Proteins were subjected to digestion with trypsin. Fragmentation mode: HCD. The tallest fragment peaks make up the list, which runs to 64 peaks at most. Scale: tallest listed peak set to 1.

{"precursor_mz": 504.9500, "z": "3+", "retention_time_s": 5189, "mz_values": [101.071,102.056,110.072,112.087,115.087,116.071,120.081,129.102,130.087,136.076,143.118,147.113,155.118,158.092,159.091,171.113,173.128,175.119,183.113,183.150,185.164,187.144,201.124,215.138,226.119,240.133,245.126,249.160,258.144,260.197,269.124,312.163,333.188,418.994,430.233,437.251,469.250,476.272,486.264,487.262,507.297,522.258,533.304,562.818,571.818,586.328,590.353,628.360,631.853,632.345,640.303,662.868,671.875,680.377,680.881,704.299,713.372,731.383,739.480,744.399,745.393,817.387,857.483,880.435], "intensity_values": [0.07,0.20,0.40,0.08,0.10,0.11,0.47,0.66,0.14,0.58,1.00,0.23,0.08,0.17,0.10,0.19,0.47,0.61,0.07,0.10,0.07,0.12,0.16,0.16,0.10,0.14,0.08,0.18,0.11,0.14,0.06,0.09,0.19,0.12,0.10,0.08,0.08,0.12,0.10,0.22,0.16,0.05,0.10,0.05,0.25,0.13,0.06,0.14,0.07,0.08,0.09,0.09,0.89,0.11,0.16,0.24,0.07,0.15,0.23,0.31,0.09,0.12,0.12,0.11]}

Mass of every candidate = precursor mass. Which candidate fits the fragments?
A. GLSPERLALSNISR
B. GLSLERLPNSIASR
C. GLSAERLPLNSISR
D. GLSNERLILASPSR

Candidate B.

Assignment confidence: fairly high
Interpreted peaks: 102.056 immonium E, 112.087 immonium R-NH3, 143.118 a2, 158.092 y1-NH3, 171.113 b2, 175.119 y1, 240.133 b3-H2O, 245.126 y2-NH3, 258.144 b3, 333.188 y3, 486.264 internal-SLER, 507.297 y9^2, 533.304 y5, 571.818 y10^2, 628.360 y11^2, 662.868 y12-H2O^2, 671.875 y12^2, 744.399 y7, 857.483 y8